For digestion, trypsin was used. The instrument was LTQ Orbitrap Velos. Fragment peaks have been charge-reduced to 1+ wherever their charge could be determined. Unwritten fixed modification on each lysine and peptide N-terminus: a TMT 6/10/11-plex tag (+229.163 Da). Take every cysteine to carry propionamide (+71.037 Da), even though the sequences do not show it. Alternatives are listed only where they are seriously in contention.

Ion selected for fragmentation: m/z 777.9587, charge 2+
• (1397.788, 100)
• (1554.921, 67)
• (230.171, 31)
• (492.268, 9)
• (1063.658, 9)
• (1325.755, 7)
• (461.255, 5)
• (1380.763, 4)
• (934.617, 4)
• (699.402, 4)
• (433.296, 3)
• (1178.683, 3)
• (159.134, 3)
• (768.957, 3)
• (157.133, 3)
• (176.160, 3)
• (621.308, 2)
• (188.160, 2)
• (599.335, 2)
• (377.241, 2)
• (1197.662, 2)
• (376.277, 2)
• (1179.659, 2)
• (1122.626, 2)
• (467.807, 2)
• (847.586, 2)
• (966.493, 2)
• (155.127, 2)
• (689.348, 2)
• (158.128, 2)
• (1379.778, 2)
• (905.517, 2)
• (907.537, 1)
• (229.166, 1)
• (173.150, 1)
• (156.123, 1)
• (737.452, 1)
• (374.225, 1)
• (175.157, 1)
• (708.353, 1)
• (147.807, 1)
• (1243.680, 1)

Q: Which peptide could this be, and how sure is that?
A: FDESGKGK [99%]

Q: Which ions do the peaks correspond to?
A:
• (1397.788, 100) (n/a)
• (1554.921, 67) (parent)
• (230.171, 31) (tag ion)
• (492.268, 9) (b2)
• (1063.658, 9) (y6)
• (1325.755, 7) (n/a)
• (461.255, 5) (n/a)
• (1380.763, 4) (n/a)
• (934.617, 4) (y5)
• (699.402, 4) (n/a)
• (433.296, 3) (y2)
• (1178.683, 3) (y7)
• (159.134, 3) (n/a)
• (768.957, 3) (parent-H2O++)
• (157.133, 3) (n/a)
• (176.160, 3) (n/a)
• (621.308, 2) (b3)
• (188.160, 2) (n/a)
• (599.335, 2) (n/a)
• (377.241, 2) (b1)
• (1197.662, 2) (n/a)
• (376.277, 2) (y1)
• (1179.659, 2) (b7)
• (1122.626, 2) (b6)
• (467.807, 2) (y5++)
• (847.586, 2) (y4)
• (966.493, 2) (n/a)
• (155.127, 2) (n/a)
• (689.348, 2) (n/a)
• (158.128, 2) (n/a)
• (1379.778, 2) (n/a)
• (905.517, 2) (n/a)
• (907.537, 1) (n/a)
• (229.166, 1) (n/a)
• (173.150, 1) (n/a)
• (156.123, 1) (n/a)
• (737.452, 1) (n/a)
• (374.225, 1) (n/a)
• (175.157, 1) (n/a)
• (708.353, 1) (b4)
• (147.807, 1) (n/a)
• (1243.680, 1) (n/a)

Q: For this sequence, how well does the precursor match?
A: The calculated m/z comes out at 777.9584, for an error of +0.4 ppm.

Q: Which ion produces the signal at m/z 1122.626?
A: The signal at m/z 1122.626 is annotated b6: the first 6 residues (FDESGK), charge 1+.